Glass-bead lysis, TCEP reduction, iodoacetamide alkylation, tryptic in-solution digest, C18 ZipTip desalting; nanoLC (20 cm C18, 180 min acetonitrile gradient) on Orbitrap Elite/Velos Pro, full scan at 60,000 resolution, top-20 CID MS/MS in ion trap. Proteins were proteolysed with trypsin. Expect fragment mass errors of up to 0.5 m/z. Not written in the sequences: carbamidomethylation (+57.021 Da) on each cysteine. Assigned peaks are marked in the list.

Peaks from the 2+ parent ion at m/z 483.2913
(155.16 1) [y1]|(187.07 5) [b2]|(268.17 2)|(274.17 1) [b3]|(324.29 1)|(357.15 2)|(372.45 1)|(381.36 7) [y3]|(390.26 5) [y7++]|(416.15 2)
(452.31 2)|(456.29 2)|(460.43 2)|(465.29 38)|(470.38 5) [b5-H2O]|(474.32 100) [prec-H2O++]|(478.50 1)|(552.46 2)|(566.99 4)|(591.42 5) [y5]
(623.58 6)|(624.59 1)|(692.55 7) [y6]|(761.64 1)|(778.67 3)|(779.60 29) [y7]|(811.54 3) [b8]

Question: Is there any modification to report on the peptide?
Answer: Yes; a heavy SILAC label on K9.

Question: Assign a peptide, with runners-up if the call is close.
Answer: GESTIPLIK[+8.0142] (confidence 0.99)